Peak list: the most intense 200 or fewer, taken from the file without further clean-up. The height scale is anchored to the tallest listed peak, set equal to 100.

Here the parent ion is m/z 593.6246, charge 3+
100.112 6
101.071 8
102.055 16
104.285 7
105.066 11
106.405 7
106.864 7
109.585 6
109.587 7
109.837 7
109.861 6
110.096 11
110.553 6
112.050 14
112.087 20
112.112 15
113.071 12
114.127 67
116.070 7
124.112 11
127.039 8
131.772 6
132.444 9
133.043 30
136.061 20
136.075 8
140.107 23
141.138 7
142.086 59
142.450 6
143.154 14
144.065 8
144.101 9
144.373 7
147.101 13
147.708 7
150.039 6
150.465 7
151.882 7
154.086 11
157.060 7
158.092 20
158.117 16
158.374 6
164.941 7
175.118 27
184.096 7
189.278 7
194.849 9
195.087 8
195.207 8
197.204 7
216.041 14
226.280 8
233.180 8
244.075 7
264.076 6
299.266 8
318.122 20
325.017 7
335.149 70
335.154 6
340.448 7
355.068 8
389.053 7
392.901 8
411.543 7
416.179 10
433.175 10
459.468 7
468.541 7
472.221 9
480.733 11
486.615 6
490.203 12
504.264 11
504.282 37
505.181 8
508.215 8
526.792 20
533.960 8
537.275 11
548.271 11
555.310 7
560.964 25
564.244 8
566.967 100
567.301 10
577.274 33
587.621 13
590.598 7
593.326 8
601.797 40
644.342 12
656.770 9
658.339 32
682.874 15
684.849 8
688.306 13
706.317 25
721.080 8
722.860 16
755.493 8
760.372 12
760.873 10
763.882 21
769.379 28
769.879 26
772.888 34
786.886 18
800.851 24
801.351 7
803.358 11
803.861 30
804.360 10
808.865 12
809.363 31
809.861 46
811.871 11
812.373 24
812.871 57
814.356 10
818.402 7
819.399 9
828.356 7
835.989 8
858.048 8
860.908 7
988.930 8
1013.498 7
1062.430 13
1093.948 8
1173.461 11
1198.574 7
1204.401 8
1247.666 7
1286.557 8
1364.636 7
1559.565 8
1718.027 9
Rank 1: [+304.2071]-QRQY[+79.9663]LELEC[+57.0215]R (prob. 0.99)
Monoisotopic mass: 1777.8507 Da
Mass error: +0.7 ppm
Share of listed intensity explained: 25%
Bonds covered: 7 of 9
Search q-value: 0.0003
Source protein: Serine/threonine-protein kinase TAO1 (TAOK1, Q7L7X3)
Protein positions: 607-616
Observed mass: 1777.852 Da
Peak labels:
175.118 y1
335.149 y2
577.274 y4
706.317 y5
819.399 y6
1062.430 y7
480.733 b4++
537.275 b5++
601.797 b6++
658.339 b7++
722.860 b8++
158.092 y1-NH3
318.122 y2-NH3
688.306 y5-H2O
1173.461 y8-NH3
472.221 b4-NH3++
560.964 p-H3PO4+++
587.621 p-H2O+++
101.071 Imm-Q
102.055 Imm-E
112.087 Imm-R-NH3
133.043 Imm-C(cam)
136.075 Imm-Y
216.041 Imm-Y(ph)

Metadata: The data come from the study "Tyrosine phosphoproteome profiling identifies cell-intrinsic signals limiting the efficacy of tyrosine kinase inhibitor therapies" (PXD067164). The sample is from Homo sapiens. Conditions of this sample: material: cultured cancer cells; medium: RPMI-1640 with 10% FBS; extract: phosphotyrosine peptide immunoprecipitation then Fe-NTA enrichment. Proteolysis: trypsin. Precursors were fragmented using HCD; instrument: Orbitrap Exploris 480.